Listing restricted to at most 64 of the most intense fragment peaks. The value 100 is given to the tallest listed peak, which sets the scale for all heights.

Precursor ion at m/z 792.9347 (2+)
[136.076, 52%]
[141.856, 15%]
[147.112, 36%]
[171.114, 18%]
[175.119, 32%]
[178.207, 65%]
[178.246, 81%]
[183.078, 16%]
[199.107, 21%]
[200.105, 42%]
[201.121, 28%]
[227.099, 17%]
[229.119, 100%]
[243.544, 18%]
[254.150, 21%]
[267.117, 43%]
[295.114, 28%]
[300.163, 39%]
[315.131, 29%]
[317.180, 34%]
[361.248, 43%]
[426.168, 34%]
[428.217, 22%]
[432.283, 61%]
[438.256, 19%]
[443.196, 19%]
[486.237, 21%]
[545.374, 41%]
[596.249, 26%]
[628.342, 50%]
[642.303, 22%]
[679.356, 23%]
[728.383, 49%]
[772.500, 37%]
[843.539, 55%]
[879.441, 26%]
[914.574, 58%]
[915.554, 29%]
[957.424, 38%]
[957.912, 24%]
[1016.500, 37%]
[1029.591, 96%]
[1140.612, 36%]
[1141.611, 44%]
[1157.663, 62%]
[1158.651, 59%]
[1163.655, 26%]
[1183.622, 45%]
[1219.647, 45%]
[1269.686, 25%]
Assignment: LDAQQDAANLLATIK (99%)
Formula: C68H117N19O24
Calculated mass: 1583.8519 Da
Protein match: Uncharacterized protein (I4F81_000176, A0ACC3BID2)
Measured neutral mass: 1583.855 Da
Order not shown by the fragments: L1-D2, N9-L10, T13-I14
What each peak is: [(147.112, "y1"), (361.248, "y3"), (432.283, "y4"), (545.374, "y5"), (772.500, "y7"), (843.539, "y8"), (914.574, "y9"), (1029.591, "y10"), (1157.663, "y11"), (229.119, "b2"), (300.163, "b3"), (428.217, "b4"), (1140.612, "y11-NH3"), (201.121, "a2"), (315.131, "internal-DAQ"), (1141.611, "y11-NH3 iso1")]

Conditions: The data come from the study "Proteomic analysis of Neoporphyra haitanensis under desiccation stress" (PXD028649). Sample from Pyropia haitanensis. Freeze-dried thalli lysed in SDT buffer, acetone-precipitated, trypsin-digested, desalted; peptides fractionated and analysed by nano-LC (Easy-nLC 1200, PepMap C18) MS/MS on an Orbitrap Fusion Lumos; label-free quantification. Sample conditions: material: thalli; treatment: hydrated (control). The peptides result from digestion with trypsin. Data were collected with HCD fragmentation on Orbitrap Fusion Lumos.